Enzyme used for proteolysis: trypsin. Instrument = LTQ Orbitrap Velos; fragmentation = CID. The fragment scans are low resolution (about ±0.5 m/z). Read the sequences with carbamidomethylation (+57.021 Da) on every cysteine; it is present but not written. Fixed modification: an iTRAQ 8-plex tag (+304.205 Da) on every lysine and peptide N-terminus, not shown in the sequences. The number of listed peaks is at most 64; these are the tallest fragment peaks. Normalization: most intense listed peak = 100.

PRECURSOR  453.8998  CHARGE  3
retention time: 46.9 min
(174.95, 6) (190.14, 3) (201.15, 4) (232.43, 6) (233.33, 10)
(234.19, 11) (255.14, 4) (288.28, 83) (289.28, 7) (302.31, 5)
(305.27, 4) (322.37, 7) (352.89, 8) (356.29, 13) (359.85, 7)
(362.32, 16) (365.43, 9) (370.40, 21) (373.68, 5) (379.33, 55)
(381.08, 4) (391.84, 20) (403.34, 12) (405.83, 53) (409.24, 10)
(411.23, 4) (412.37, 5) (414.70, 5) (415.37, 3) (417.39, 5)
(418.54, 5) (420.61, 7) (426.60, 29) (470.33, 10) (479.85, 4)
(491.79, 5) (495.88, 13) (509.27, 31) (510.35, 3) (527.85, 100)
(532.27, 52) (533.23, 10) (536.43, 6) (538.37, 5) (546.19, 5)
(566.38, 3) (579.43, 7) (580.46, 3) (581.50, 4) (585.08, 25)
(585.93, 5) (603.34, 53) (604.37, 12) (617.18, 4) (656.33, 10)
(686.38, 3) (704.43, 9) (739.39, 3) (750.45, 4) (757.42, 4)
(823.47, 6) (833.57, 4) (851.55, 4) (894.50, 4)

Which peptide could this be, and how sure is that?
GM(ox)FTAEDLR, probability 0.99

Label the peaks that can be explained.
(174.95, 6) [unknown] (190.14, 3) [unknown] (201.15, 4) [unknown] (232.43, 6) [unknown] (233.33, 10) [unknown]
(234.19, 11) [unknown] (255.14, 4) [unknown] (288.28, 83) [y(2)] (289.28, 7) [unknown] (302.31, 5) [y(5)^2]
(305.27, 4) [unknown] (322.37, 7) [unknown] (352.89, 8) [y(6)^2] (356.29, 13) [unknown] (359.85, 7) [unknown]
(362.32, 16) [b(1)] (365.43, 9) [unknown] (370.40, 21) [b(4)-18^2] (373.68, 5) [unknown] (379.33, 55) [b(4)^2]
(381.08, 4) [unknown] (391.84, 20) [unknown] (403.34, 12) [y(3)] (405.83, 53) [b(5)-18^2] (409.24, 10) [unknown]
(411.23, 4) [unknown] (412.37, 5) [unknown] (414.70, 5) [unknown] (415.37, 3) [unknown] (417.39, 5) [unknown]
(418.54, 5) [unknown] (420.61, 7) [unknown] (426.60, 29) [y(7)^2] (470.33, 10) [b(6)-18^2] (479.85, 4) [unknown]
(491.79, 5) [unknown] (495.88, 13) [unknown] (509.27, 31) [b(2)] (510.35, 3) [b(2) isotope] (527.85, 100) [b(7)-18^2]
(532.27, 52) [y(4)] (533.23, 10) [y(4) isotope] (536.43, 6) [unknown] (538.37, 5) [unknown] (546.19, 5) [unknown]
(566.38, 3) [unknown] (579.43, 7) [unknown] (580.46, 3) [unknown] (581.50, 4) [unknown] (585.08, 25) [unknown]
(585.93, 5) [unknown] (603.34, 53) [y(5)] (604.37, 12) [y(5) isotope] (617.18, 4) [unknown] (656.33, 10) [b(3)]
(686.38, 3) [y(6)-18] (704.43, 9) [y(6)] (739.39, 3) [b(4)-18] (750.45, 4) [unknown] (757.42, 4) [b(4)]
(823.47, 6) [unknown] (833.57, 4) [unknown] (851.55, 4) [y(7)] (894.50, 4) [unknown]

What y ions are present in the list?
y2, y3, y4, y5, y6 and y7.